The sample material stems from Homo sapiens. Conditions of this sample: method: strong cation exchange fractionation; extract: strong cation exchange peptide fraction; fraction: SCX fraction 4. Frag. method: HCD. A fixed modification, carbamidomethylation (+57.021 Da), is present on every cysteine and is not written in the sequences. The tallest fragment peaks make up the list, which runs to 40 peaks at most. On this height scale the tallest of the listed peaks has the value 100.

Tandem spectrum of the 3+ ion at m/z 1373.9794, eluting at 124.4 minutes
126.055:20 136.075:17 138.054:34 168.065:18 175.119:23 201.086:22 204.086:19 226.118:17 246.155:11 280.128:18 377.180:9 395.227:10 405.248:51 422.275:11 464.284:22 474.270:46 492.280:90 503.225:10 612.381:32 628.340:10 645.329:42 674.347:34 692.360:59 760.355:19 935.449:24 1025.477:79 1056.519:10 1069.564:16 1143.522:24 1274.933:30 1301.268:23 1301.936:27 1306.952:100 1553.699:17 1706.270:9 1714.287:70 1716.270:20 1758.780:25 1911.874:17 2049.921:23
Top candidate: EAPPPLSPPQPASPAEEDKMPPYDEQTQAFIDAAQEAR as its M+1 isotope
Reliability: 60%
Measured neutral mass: 4118.916 Da (M+1 peak)
What each peak is: 1306.95 = y36^3, 492.28 = internal PPPLS, 1025.48 = y18^2, 1714.29 = y31^2, 692.36 = b7, 405.25 = internal PPPL, 645.33 = y6, 674.35 = b7-18, 175.12 = y1, 201.09 = b2, 760.36 = y7, 280.13 = b3-18, 136.08 = immonium Y, 246.16 = y2, 395.23 = internal PPLS, 377.18 = b4-18